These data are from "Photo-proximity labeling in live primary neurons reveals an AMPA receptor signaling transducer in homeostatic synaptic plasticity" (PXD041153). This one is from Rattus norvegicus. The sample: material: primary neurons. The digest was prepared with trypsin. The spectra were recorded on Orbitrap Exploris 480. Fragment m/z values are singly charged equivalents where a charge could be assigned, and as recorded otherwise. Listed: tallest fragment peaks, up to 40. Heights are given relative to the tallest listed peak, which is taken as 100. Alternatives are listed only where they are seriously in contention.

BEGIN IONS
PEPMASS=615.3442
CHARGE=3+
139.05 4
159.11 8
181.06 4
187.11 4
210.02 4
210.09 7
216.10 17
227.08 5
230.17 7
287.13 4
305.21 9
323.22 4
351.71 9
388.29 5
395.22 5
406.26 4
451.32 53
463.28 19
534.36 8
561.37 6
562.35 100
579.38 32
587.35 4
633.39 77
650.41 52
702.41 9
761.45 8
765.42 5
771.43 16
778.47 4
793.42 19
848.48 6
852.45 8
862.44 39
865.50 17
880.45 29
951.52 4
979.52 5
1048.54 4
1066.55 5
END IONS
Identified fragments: SV-CO internal (159.11) | SV internal (187.11) | SQ internal (216.10) | SQA internal (287.13) | tag ion (305.21) | b1 (406.26) | y1 (451.32) | b2 (463.28) | a3 (534.36) | y2-H2O (561.37) | b3 (562.35) | y2 (579.38) | b4 (633.39) | y3 (650.41) | y4-NH3 (761.45) | a5 (765.42) | y4 (778.47) | b5 (793.42) | y5-NH3 (848.48) | a6 (852.45) | b6-H2O (862.44) | y5 (865.50) | b6 (880.45) | a7 (951.52) | b7 (979.52) | b8-H2O (1048.54) | b8 (1066.55)
Likeliest peptide: (tmtpro)-TGVAC(cam)SVSQAQK(tmtpro)
Confidence in the match: 0.99
PTMs: a TMTpro tag on the N-terminus, carbamidomethylation on C5 and a TMTpro tag on K12 | Mass error: -0.6 ppm | Intensity explained: 87% | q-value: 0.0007 | Observed mass: 1843.011 Da